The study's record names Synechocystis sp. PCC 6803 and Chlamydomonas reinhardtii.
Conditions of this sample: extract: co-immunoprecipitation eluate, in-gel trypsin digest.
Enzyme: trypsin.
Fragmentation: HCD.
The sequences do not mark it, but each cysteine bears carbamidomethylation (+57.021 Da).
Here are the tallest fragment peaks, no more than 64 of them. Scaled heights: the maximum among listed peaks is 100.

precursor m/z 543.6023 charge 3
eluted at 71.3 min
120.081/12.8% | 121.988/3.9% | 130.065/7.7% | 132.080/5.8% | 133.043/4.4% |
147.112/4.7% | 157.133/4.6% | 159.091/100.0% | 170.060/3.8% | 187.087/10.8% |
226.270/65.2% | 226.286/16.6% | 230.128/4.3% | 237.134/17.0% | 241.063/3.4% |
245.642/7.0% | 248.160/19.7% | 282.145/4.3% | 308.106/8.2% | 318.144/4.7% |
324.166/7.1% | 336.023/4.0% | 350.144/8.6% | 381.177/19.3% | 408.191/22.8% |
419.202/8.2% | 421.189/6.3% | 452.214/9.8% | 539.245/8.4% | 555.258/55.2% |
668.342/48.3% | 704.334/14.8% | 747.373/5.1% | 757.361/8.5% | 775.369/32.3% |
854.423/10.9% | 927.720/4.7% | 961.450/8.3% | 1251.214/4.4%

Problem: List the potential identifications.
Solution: VHSPPADAWLFCTK
Confidence: 0.99
Other contenders: none

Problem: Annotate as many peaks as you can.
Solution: y1 147.112, y2 248.160, y3 408.191, y4 555.258, y5 668.342, y6 854.423, b2 237.134, b3 324.166, b7 704.334, b8 775.369, b9 961.450, y6-17^2 419.202, b8-18 757.361, a8 747.373, internal SPP 282.145, internal FC 308.106, internal PPAD 381.177, internal LFC 421.189, internal PPADA 452.214, F immonium 120.081, C(cam) immonium 133.043, W immonium 159.091

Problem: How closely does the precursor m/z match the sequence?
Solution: A theoretical m/z of 543.6012 puts the error at +2.1 ppm.

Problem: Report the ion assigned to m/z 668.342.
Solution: m/z 668.342 is y5: the last 5 residues (LFCTK), charge 1+.

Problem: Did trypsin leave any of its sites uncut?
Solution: None were missed.

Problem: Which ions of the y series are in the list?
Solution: y1, y2, y3, y4, y5 and y6.